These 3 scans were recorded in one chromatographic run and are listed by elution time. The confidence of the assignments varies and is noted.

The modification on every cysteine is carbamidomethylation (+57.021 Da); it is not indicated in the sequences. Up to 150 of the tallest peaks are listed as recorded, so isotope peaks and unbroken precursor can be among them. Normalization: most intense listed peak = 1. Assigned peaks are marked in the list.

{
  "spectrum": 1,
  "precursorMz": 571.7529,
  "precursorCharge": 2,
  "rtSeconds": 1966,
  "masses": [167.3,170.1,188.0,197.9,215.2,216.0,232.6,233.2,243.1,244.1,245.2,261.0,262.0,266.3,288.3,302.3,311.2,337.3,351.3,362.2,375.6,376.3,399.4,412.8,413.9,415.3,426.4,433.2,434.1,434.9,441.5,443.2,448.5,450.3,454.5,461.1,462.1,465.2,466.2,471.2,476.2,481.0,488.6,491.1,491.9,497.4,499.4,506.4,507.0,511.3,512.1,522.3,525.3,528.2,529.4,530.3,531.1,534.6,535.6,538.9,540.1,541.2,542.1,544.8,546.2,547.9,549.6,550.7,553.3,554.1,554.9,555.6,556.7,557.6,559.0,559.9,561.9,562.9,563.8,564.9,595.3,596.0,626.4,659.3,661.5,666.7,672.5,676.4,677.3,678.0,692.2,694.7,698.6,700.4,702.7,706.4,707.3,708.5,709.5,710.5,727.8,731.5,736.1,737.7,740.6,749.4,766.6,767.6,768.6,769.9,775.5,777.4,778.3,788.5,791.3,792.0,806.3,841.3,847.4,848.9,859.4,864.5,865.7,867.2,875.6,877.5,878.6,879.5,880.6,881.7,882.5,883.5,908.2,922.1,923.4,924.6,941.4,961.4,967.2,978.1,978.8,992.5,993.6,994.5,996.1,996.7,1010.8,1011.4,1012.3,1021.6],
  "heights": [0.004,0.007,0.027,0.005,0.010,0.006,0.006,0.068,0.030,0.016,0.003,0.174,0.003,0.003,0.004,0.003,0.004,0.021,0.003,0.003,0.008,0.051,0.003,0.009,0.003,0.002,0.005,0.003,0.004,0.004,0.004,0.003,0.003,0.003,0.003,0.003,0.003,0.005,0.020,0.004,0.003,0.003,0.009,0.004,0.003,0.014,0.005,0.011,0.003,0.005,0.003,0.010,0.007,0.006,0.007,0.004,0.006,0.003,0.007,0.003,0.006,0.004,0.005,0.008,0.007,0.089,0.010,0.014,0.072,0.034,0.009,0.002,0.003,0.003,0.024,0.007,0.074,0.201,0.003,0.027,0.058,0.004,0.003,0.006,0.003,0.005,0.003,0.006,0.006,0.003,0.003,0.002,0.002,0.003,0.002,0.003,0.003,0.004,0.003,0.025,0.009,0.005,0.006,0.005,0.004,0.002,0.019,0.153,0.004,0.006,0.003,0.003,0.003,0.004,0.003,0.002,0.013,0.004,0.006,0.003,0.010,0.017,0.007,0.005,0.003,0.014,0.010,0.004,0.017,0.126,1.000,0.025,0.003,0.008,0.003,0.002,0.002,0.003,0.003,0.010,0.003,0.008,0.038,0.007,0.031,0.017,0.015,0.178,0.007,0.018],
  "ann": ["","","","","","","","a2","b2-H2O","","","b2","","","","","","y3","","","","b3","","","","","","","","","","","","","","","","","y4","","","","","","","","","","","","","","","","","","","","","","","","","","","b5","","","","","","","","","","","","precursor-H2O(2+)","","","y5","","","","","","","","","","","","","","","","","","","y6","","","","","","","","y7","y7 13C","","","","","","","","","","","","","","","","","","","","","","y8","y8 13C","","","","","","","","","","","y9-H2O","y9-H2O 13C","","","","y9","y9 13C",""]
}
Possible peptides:
#1 MEDGDEEALK(+6.02) (confidence 0.99)
Calculated monoisotopic mass: 1141.4904 Da
Precursor mass error: +0.7 ppm
Explained intensity: 66%
Bond coverage: 7 of 9
Species: Saccharomyces cerevisiae
Order not shown by the fragments: A8-K10

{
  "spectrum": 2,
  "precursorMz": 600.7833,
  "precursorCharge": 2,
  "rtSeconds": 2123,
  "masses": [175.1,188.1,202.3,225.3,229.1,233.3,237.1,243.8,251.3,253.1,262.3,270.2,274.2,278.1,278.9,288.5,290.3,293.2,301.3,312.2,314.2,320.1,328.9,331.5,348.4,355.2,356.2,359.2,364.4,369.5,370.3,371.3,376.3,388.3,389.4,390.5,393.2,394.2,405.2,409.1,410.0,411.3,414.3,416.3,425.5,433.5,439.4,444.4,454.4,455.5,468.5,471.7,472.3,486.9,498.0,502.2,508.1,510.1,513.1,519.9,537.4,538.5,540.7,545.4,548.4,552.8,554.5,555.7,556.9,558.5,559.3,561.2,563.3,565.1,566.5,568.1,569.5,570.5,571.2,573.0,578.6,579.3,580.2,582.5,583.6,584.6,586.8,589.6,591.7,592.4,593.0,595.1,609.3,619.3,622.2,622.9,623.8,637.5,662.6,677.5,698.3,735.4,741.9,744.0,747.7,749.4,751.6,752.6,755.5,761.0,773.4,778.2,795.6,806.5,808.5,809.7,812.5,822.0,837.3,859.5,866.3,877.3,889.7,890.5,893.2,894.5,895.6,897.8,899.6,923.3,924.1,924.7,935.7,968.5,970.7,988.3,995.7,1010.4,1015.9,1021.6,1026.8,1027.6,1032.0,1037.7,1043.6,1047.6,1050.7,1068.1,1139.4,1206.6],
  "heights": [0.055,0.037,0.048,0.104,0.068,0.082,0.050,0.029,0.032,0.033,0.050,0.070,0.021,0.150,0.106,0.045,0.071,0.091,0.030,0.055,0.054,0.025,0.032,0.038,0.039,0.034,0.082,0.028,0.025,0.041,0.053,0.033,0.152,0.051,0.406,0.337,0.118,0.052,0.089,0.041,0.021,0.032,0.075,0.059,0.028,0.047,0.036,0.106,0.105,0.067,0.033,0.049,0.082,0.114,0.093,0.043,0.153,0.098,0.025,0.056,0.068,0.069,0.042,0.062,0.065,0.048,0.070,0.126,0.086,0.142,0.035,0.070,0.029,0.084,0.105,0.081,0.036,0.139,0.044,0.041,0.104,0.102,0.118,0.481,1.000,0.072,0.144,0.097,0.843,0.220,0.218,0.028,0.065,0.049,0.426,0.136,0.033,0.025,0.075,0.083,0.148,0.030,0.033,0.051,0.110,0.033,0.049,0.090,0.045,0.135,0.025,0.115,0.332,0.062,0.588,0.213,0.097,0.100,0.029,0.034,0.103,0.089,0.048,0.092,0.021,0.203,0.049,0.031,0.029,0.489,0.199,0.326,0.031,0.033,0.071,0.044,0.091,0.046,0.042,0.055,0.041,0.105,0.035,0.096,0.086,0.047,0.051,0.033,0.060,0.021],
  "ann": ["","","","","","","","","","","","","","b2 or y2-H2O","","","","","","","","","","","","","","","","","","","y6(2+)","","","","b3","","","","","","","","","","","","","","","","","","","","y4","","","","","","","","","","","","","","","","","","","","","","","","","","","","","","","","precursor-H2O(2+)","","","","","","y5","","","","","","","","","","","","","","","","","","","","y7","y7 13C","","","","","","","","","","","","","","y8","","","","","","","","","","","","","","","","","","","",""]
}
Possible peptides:
#1 YNDGENLVDR(+6.02) (confidence 0.99)
Calculated monoisotopic mass: 1199.5514 Da
Precursor mass error: +0.5 ppm
Explained intensity: 21%
Bond coverage: 5 of 9
Species: Saccharomyces cerevisiae
Order not shown by the fragments: Y1-N2, L7-R10

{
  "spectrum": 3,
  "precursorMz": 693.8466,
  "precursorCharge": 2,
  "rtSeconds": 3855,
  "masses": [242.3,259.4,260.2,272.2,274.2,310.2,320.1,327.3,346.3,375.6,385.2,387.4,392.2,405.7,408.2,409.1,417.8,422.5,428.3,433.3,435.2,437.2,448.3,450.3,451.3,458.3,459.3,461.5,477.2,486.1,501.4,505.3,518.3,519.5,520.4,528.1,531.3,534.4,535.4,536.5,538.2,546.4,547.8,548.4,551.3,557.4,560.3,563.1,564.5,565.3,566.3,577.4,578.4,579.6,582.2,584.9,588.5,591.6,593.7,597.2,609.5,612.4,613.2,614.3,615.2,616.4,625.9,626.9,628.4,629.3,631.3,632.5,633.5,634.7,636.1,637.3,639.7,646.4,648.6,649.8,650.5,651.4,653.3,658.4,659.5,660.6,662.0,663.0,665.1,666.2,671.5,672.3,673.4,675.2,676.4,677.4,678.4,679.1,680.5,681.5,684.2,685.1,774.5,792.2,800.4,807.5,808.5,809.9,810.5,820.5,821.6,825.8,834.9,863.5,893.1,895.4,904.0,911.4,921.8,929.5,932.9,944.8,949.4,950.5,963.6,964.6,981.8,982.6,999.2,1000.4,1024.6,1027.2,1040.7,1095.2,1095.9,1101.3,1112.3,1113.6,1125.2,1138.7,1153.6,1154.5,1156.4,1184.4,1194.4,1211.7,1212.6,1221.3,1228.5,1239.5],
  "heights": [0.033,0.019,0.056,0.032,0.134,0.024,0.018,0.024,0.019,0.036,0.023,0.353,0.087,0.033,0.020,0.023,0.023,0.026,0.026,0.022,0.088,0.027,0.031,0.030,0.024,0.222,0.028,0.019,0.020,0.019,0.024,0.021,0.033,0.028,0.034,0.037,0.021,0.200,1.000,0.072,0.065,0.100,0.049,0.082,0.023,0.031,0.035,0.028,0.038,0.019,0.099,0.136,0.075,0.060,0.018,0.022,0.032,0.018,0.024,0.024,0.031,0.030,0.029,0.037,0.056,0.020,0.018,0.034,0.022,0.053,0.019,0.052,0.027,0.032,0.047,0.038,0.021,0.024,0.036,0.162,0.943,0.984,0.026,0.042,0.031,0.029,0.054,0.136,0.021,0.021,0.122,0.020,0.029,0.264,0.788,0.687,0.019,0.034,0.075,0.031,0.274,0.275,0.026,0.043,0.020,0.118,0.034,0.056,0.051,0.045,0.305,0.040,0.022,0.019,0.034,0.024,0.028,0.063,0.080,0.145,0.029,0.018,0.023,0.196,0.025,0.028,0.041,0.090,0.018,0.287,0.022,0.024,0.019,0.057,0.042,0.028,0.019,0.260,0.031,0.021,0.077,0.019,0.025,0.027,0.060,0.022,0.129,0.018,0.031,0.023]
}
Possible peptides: no confident match

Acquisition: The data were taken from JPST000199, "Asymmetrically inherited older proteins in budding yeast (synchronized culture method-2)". The sample was taken from Saccharomyces cerevisiae. The study seeks yeast proteins whose older copies are preferentially retained by mother cells at division, which may contribute to replicative aging. Virgin G1 cells were grown through one synchronized cycle while newly synthesized proteins were labelled with stable-isotope amino acids; mother and daughter cells were then separated and their proteomes analysed in three datasets, each fractionated. Sample details: run type: fraction series; material: daughter cells; time: one synchronized cell cycle from virgin G1 cells; fraction: 1. For digestion, trypsin was used. Instrument for these spectra: LTQ Orbitrap. Fragments were measured at unit resolution, so match them within 0.5 m/z.